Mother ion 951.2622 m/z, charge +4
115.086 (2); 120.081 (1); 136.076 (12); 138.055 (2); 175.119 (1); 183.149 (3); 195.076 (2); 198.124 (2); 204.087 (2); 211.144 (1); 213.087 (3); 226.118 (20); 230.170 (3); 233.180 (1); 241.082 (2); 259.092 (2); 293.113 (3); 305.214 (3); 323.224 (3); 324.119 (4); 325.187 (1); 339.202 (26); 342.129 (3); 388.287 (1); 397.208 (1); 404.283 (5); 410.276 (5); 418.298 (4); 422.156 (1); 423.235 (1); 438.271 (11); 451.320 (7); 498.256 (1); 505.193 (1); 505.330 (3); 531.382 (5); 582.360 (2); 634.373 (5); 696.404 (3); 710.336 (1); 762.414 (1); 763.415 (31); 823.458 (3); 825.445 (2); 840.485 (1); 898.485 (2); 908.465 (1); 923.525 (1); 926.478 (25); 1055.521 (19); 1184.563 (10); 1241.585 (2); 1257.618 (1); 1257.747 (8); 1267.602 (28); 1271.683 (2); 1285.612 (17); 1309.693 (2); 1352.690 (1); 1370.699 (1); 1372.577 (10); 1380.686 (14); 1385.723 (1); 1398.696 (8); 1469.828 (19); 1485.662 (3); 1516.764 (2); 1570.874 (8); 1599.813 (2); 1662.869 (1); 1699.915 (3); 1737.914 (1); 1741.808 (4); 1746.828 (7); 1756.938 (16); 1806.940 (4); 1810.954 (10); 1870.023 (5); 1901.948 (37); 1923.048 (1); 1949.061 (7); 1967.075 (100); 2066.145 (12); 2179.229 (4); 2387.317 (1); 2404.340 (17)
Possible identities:
  (+304.21)-VTEEYEETIPQLVPIGETPDK(+304.21)ENMK(+304.21)	high
Modified residues: a TMTpro tag on the N-terminus, a TMTpro tag on K21 and a TMTpro tag on K25
Precursor error: -0.5 ppm
Intensity explained: 77%
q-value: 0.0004
Observed mass: 3801.020 Da
Annotation:
  451.320 y1
  582.360 y2
  696.404 y3
  825.445 y4
  1257.747 y5
  1469.828 y7
  1570.874 y8
  1699.915 y9
  1756.938 y10
  1870.023 y11
  1967.075 y12
  2066.145 y13
  2179.229 y14
  2404.340 y16
  404.283 b1
  505.330 b2
  634.373 b3
  763.415 b4
  926.478 b5
  1055.521 b6
  1184.563 b7
  1285.612 b8
  1398.696 b9
  1949.061 y12-H2O
  2387.317 y16-NH3
  908.465 b5-H2O
  1267.602 b8-H2O
  1380.686 b9-H2O
  898.485 a5
  1257.618 a8
  1370.699 a9
  183.149 int IP-CO
  198.124 int PQ-CO
  211.144 int IP
  213.087 int PD
  226.118 int PQ
  241.082 int EE-H2O
  259.092 int EE
  293.113 int EY
  339.202 int IPQ
  397.208 int PIGE
  422.156 int EEY
  438.271 int PQLV
  498.256 int PIGET
  136.076 imm(Y)
  305.214 intact tag

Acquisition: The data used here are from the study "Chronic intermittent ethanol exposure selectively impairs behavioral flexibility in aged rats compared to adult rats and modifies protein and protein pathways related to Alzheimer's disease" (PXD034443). Derived from Rattus norvegicus. The sample: material: hippocampus; time: young adult (8 weeks old at start); tmt mix: ethanol gavage and water gavage rats; fraction: 20. Digestion enzyme: trypsin. These spectra were measured on Q Exactive HF.